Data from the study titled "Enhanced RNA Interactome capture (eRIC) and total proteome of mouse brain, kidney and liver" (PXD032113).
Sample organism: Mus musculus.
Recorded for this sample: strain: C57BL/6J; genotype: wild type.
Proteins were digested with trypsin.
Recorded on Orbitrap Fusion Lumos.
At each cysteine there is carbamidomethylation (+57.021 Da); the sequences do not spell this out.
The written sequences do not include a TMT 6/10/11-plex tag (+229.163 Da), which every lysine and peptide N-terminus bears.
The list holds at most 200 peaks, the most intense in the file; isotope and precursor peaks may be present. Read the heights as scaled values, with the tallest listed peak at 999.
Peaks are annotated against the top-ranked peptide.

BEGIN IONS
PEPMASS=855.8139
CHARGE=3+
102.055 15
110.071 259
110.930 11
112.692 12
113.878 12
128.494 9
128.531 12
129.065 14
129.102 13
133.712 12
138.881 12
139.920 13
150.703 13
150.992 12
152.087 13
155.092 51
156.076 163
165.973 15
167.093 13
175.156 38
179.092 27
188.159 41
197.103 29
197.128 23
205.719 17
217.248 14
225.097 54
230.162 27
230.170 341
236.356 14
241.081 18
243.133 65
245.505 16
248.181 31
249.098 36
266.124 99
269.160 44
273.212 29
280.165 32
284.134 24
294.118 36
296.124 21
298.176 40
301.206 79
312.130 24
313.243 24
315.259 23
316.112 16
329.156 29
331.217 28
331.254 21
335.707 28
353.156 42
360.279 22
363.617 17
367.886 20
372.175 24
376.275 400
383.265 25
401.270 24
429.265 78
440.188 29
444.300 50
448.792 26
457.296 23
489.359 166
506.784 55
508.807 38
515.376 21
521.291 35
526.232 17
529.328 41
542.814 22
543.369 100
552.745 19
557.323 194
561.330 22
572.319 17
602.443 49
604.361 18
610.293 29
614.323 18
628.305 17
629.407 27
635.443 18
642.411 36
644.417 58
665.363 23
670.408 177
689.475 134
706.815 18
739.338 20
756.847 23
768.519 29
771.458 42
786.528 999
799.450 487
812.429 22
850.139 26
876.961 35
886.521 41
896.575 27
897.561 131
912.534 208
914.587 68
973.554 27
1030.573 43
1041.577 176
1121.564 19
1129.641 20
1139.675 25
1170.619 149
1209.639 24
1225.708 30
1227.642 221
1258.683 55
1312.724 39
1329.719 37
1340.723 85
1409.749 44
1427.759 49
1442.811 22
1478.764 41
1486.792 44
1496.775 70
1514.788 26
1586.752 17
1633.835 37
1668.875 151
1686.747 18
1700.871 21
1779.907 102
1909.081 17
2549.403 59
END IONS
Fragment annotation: 376.275 (y1), 489.359 (y2), 602.443 (y3), 689.475 (y4), 786.528 (y5), 914.587 (y6), 1225.708 (y9), 301.206 (b1), 429.265 (b2), 557.323 (b3), 670.408 (b4), 799.450 (b5), 912.534 (b6), 1041.577 (b7), 1170.619 (b8), 1227.642 (b9), 1340.723 (b10), 1427.759 (b11), 1514.788 (b12), 1779.907 (b14), 768.519 (y5-H2O), 896.575 (y6-H2O), 897.561 (y6-NH3), 448.792 (y6-H2O 2+), 561.330 (y8-NH3 2+), 1209.639 (b9-H2O), 1409.749 (b11-H2O), 1496.775 (b12-H2O), 1633.835 (b13-H2O), 273.212 (a1), 401.270 (a2), 529.328 (a3), 642.411 (a4), 771.458 (a5), 1312.724 (a10), 1486.792 (a12), 850.139 (precursor-NH3 3+), 197.103 (SH-CO internal), 225.097 (SH internal), 243.133 (LE internal), 266.124 (HQ internal), 280.165 (PSL-H2O internal), 294.118 (SSH-H2O internal), 298.176 (PSL internal), 312.130 (SSH internal), 316.112 (EEG internal), 353.156 (SHQ internal), 372.175 (ELE internal), 440.188 (SSHQ internal), 102.055 (immonium E), 110.071 (immonium H), 230.170 (tag ion)
Peptide call: AQQLELEEGLSSHQPSLIK 0.99
Mods: only the fixed ones
Chemical formula: C107[13C]8H191N27[15N]2O36
Theoretical neutral mass: 2564.4216 Da
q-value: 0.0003
Protein match: Utrophin (Utrn, E9Q6R7)
Position in protein: 2016-2034
Organism: Mus musculus
Observed mass: 2564.420 Da
Order not shown by the fragments: none